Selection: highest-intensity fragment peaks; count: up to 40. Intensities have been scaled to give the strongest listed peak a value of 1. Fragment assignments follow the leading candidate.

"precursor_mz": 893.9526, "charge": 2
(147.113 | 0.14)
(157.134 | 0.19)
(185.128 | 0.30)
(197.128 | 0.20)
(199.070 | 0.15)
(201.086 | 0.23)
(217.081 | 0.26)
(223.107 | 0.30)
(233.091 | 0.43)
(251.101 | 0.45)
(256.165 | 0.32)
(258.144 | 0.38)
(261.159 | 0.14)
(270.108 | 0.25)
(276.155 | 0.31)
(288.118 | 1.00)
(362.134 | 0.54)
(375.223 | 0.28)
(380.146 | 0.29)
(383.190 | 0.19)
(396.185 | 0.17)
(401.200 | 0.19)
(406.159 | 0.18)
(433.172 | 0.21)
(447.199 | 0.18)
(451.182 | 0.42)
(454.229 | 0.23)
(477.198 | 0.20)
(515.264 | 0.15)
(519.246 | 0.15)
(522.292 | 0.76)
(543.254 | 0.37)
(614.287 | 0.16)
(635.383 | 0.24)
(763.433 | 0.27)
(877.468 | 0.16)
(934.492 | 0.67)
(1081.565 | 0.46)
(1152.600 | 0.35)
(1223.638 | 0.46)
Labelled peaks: [(147.113, "y1"), (157.134, "int(AL-CO)"), (185.128, "int(AL)"), (199.070, "int(SE-H2O)"), (201.086, "int(EA)"), (217.081, "int(SE)"), (223.107, "a2"), (233.091, "b2-H2O"), (251.101, "b2"), (256.165, "int(ALA)"), (258.144, "y2-H2O"), (261.159, "int(LF)"), (270.108, "int(SEA-H2O)"), (276.155, "y2"), (288.118, "int(SEA)"), (362.134, "b3-H2O"), (375.223, "y3"), (380.146, "b3"), (401.200, "int(SEAL)"), (433.172, "b4-H2O"), (451.182, "b4"), (522.292, "y4"), (763.433, "y7"), (877.468, "y8"), (934.492, "y9"), (1081.565, "y10"), (1152.600, "y11"), (1223.638, "y12")]
Putative peptide: YSEALAAFGNGALFVEK, 99%
PTMs: none | Mass error: -1.7 ppm | Share of listed intensity explained: 80% | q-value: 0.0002 | Source protein: Pyruvate carboxylase, mitochondrial (PC, P11498) | Precursor neutral mass: 1785.891 Da | Termini: one end was not made by the enzyme

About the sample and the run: Organism of origin: Homo sapiens. The protein sample was treated with trypsin for digestion. Data were collected on Q Exactive HF. Multiply charged fragments may be listed at their singly charged m/z, since the data were charge-deconvoluted.